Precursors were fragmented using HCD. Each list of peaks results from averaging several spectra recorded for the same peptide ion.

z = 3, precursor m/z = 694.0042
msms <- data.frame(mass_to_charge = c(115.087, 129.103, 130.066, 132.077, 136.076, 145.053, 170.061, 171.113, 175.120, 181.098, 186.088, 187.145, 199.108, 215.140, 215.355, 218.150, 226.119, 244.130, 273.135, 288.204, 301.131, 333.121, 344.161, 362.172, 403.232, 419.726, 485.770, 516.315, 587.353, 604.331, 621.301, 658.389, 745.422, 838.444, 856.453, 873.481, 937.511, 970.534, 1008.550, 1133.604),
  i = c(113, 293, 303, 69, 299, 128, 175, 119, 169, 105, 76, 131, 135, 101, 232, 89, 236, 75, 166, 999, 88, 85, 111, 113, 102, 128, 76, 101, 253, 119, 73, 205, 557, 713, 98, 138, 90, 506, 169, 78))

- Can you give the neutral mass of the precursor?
  In daltons, 2078.991, from (m/z − 1.00728) × 3.

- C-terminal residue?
  That is arginine (R).

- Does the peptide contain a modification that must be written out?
  Yes, as follows: dioxidation on K5.

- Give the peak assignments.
  175.120  y1+
288.204  y2+
403.232  y3+
516.315  y4+
587.353  y5+
658.389  y6+
745.422  y7+
873.481  y8+
970.534  y9+
485.770  y9++
1133.604  y10+
301.131  b2+
856.453  y8-NH3+
273.135  a2+
226.119  int. PQ
136.076  Imm-Y

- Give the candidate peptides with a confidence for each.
  1. NWIDK(+31.99)EEYPQSAAIDLR | 99%

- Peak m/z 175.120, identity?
  m/z 175.120 = y1+; the last residue (R), charge 1+.

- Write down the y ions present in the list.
  y1, y2, y3, y4, y5, y6, y7, y8, y9 and y10.

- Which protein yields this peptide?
  Glutamate decarboxylase alpha (gadA, P69908), residues 83 to 99 (not unique: other genes encoding it, 1).